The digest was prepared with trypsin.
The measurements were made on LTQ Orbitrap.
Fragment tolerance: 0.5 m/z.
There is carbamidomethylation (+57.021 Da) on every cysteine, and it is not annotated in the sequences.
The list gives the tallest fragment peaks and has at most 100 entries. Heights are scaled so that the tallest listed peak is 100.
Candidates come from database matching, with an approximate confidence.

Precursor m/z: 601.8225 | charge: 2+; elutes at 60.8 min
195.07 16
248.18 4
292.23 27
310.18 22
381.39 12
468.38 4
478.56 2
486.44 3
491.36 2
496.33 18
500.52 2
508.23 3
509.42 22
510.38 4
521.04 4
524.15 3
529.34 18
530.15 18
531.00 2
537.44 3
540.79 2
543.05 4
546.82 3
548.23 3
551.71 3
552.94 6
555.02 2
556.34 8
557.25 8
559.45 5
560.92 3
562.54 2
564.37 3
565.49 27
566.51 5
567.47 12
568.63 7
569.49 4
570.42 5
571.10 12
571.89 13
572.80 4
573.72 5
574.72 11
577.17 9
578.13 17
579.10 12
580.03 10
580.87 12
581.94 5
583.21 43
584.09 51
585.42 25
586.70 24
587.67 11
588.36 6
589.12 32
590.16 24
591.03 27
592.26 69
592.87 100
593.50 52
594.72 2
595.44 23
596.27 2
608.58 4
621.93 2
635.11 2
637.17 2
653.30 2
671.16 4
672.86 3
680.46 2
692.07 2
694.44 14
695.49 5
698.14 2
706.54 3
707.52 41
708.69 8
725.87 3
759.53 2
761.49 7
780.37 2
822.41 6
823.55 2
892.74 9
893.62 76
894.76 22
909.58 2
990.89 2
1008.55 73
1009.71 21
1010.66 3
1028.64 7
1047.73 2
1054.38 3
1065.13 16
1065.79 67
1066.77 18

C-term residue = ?
R (arginine).

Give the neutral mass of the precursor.
The expression (m/z − 1.00728) × 2 evaluates to 1201.630 Da.

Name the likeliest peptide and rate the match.
HGDWVVQSLR[+6.0201]
ID confidence: 99%

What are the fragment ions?
| m/z | ion |
|---|---|
| 195.07 | b2 |
| 292.23 | b3-H2O |
| 310.18 | b3 |
| 381.39 | y3 |
| 468.38 | a4 |
| 491.36 | y4-H2O |
| 496.33 | b4 |
| 509.42 | y4 |
| 510.38 | y4 isotope |
| 592.87 | precursor-H2O++ |
| 595.44 | b5 |
| 596.27 | b5 isotope |
| 608.58 | y5 |
| 694.44 | b6 |
| 695.49 | b6 isotope |
| 707.52 | y6 |
| 708.69 | y6 isotope |
| 822.41 | b7 |
| 823.55 | b7 isotope |
| 893.62 | y7 |
| 894.76 | y7 isotope |
| 909.58 | b8 |
| 1008.55 | y8 |
| 1009.71 | y8 isotope |
| 1065.79 | y9 |
| 1066.77 | y9 isotope |

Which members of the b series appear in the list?
b2, b3, b4, b5, b6, b7 and b8.

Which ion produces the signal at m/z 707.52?
The peak at m/z 707.52 belongs to y6, i.e. the last 6 residues (VVQSLR), charge 1+.